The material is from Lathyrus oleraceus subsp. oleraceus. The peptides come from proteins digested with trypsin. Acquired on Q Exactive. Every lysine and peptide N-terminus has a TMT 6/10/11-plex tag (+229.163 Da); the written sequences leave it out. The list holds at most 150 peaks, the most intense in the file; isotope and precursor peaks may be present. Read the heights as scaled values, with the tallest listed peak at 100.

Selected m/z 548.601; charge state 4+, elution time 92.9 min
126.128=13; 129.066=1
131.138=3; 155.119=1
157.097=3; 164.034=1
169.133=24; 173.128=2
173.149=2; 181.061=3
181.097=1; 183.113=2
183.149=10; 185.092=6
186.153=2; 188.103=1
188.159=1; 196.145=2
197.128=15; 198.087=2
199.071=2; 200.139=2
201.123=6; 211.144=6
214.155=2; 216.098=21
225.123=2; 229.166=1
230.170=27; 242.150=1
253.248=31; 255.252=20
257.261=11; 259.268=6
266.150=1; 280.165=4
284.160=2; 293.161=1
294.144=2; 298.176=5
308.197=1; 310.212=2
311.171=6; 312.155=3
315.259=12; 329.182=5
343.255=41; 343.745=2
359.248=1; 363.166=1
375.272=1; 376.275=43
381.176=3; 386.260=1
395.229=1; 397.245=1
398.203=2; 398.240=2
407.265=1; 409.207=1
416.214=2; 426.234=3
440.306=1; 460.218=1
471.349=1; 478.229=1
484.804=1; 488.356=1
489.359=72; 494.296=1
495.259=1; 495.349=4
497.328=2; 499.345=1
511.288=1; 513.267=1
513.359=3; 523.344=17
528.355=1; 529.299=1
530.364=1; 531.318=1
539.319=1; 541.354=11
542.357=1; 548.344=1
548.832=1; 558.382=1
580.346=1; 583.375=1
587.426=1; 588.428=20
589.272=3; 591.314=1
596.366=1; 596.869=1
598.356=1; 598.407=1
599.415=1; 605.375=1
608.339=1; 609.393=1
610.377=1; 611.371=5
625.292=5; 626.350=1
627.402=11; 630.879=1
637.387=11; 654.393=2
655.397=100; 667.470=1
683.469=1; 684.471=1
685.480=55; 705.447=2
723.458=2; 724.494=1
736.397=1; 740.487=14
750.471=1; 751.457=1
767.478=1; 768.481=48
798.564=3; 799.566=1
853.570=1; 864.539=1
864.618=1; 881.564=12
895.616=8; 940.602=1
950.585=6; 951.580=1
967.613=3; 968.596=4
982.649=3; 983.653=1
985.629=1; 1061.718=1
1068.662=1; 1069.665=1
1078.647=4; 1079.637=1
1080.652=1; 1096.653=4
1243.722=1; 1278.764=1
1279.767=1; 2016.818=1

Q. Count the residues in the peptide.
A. Peptide length = 16 residues.

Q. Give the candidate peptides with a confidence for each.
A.
- LPTNILSQISPLPVLK | 99%

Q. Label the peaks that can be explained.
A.
126.128  reporter ion
131.138  reporter ion
157.097  int. SP-CO
169.133  int. PV-CO
173.128  int. LS-CO
183.113  int. LS-H2O
183.149  int. PL-CO
185.092  int. SP
188.103  int. TN-CO
197.128  int. PV
198.087  int. TN-H2O
201.123  int. LS
211.144  int. PL
214.155  int. QI-CO
216.098  int. TN
230.170  whole tag
242.150  int. QI
280.165  int. ISP-H2O
298.176  int. ISP
308.197  int. PLP
310.212  int. LPV
311.171  int. TNI-H2O
315.259  a1
329.182  int. TNI
343.255  b1
359.248  y1-NH3
376.275  y1
395.229  int. SPLP
407.265  int. PLPV
416.214  int. SQIS
426.234  int. PTNI
440.306  b2
471.349  y2-H2O
489.359  y2
513.359  a3
523.344  b3-H2O
539.319  int. PTNIL
541.354  b3
542.357  b3 M+1
588.428  y3
626.350  int. PTNILS
627.402  a4
637.387  b4-H2O
655.397  b4
667.470  y4-H2O
685.480  y4
740.487  a5
750.471  b5-H2O
751.457  b5-NH3
768.481  b5
798.564  y5
799.566  y5 M+1
853.570  a6
864.539  b6-NH3
881.564  b6
895.616  y6
940.602  a7
950.585  b7-H2O
951.580  b7-H2O M+1
968.596  b7
982.649  y7
983.653  y7 M+1
1068.662  a8
1069.665  a8 M+1
1078.647  b8-H2O
1079.637  b8-NH3
1096.653  b8
1278.764  b10-H2O
1279.767  b10-H2O M+1

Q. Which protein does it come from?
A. Seed linoleate 9S-lipoxygenase-3 (LOX1.3, P09918, Pisum sativum), residues 321 to 336; it is shared, with other genes numbering 1.

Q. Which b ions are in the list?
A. b1, b2, b3, b4, b5, b6, b7 and b8.

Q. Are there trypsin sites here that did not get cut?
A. No site was missed.